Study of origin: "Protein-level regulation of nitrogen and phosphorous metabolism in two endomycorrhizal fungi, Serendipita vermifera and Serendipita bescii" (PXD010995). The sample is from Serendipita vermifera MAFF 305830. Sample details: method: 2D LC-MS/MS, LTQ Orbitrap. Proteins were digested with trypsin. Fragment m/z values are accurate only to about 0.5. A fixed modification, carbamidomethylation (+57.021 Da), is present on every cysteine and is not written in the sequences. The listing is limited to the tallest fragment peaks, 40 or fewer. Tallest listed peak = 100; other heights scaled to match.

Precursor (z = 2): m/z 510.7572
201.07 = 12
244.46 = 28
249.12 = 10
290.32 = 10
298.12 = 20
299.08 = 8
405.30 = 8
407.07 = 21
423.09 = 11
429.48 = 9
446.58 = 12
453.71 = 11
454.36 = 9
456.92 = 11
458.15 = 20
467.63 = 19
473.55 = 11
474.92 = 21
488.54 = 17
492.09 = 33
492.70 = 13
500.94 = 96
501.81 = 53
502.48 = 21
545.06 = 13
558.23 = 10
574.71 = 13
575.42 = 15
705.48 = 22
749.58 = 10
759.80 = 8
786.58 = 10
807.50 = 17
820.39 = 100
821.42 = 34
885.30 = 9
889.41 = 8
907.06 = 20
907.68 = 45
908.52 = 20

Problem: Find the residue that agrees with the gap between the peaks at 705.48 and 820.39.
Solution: The difference is 114.91, which corresponds to aspartate (D), residue mass 115.03.

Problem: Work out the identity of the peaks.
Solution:
mz,ion
446.58,y_4
705.48,y_6
820.39,y_7
907.68,y_8
454.36,y_8^2
201.07,b_2
575.42,b_5
298.12,b_3-H2O
821.42,y_7 13C
908.52,y_8 13C

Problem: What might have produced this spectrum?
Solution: LSDMQDALK
Probability correct: 0.99

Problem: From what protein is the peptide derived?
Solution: ribonuclease T2 (M408DRAFT_260268, A0A0C2WZJ5), residues 235 to 243.

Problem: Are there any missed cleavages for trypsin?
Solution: None present.